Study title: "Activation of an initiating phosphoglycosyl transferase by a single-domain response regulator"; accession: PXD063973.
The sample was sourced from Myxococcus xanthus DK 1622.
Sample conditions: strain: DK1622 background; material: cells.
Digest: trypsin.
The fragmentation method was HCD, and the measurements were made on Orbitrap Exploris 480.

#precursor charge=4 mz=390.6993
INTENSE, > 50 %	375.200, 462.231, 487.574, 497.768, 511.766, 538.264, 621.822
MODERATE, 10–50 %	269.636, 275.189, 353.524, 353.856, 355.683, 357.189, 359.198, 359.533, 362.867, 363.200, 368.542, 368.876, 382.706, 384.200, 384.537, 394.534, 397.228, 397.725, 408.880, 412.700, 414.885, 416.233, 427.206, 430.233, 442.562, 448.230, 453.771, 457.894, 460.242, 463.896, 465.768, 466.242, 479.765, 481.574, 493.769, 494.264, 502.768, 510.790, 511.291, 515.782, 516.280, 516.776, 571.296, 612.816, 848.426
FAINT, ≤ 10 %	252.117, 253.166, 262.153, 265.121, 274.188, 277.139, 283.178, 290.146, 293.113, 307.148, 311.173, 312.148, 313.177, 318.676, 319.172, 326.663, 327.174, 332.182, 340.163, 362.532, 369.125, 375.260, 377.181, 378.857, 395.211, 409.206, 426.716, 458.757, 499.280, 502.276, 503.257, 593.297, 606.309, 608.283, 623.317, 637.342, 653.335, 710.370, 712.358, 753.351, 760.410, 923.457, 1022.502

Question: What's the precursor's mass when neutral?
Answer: It comes to 1558.768 Da, via (m/z − 1.00728) × 4.

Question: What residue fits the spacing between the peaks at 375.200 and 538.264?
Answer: gap=163.064; residue=tyrosine (Y); residue mass=163.063

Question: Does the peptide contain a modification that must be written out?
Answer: Modified: yes (oxidation on M3).

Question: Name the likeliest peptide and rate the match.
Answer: VAM(+15.99)THRPGGVYEAR (99%)

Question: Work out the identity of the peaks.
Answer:
mz,ion
375.200,y3 +EAR
538.264,y4 +Y
269.636,y4^2
319.172,y5^2 +V
848.426,y8 +PGG
502.768,y9^2 +R
571.296,y10^2 +H
621.822,y11^2 +T
414.885,y11^3
463.896,y12^3 +M(+15.99)
487.574,y13^3 +A
712.358,b6
923.457,b9 +PGG
462.231,b9^2
511.766,b10^2 +V
593.297,b11^2 +Y
357.189,y3-H2O
493.769,y9-H2O^2
612.816,y11-H2O^2
503.257,b10-NH3^2
265.121,YE-CO internal
293.113,YE internal
311.173,PGGV internal
377.181,GGVY internal

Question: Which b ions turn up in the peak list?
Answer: b6, b9, b10 and b11.

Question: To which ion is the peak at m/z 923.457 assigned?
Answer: The ion b9 accounts for m/z 923.457: the first 9 residues (VAMTHRPGG), charge 1+.

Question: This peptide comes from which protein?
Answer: 1,4-alpha-glucan branching enzyme GlgB (glgB, Q1D654), residues 60 to 73.

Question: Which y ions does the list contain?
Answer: y3, y4, y5, y8, y9, y10, y11, y12 and y13.